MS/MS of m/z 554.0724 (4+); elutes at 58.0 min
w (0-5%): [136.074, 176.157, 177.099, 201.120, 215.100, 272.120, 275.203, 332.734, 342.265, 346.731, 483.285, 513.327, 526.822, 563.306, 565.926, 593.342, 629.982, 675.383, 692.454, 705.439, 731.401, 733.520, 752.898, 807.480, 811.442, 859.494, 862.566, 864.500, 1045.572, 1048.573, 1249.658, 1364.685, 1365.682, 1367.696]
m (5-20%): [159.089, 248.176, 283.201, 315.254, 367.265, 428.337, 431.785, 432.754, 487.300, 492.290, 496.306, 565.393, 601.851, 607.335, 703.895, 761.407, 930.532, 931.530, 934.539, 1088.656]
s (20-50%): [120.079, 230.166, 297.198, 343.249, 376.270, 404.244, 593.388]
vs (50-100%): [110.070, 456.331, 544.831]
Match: [+229.1629]-ILHVN[+0.9840]GFNPEEK[+229.1629]K[+229.1629]
Estimated probability: 99%
Other candidates: -
Elemental formula: C93[13C]12H168N21[15N]3O27
Explained intensity: 82%
Bonds covered: 12 of 12
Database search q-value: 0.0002
Protein: Guanine nucleotide-binding protein G(olf) subunit alpha (Gnal, Q8CGK7)
Protein's organism: Mus musculus
Neutral mass: 2212.260 Da
Order not shown by the fragments: none
Peaks accounted for: 110.070 -> imm. H | 120.079 -> imm. F | 215.100 -> internal VN[+0.9840] | 230.166 -> intact tag | 272.120 -> internal VN[+0.9840]G | 297.198 -> b3(2+) | 315.254 -> a1 | 343.249 -> b1 | 346.731 -> b4(2+) | 367.265 -> y2(2+) | 376.270 -> y1 | 404.244 -> b5(2+) | 428.337 -> a2 | 431.785 -> y3(2+) | 432.754 -> b6(2+) | 456.331 -> b2 | 487.300 -> y4-18(2+) | 496.306 -> y4(2+) | 544.831 -> y5(2+) | 563.306 -> b8(2+) | 565.393 -> a3 | 593.342 -> y6-17(2+) | 593.388 -> b3 | 601.851 -> y6(2+) | 675.383 -> y7(2+) | 692.454 -> b4 | 703.895 -> y8(2+) | 733.520 -> y2 | 752.898 -> y9-17(2+) | 761.407 -> y9(2+) | 807.480 -> b5 | 862.566 -> y3 | 864.500 -> b6 | 1088.656 -> y5

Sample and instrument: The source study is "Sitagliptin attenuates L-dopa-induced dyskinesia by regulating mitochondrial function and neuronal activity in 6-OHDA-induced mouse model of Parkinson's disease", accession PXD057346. The sample material stems from Mus musculus. The sample: run type: fraction series; material: striatum; mixed conditions: vehicle + L-dopa and sitagliptin + L-dopa; fraction: fraction 09. Cleavage enzyme: trypsin. The instrument was Orbitrap Exploris 240, and the fragmentation method was HCD.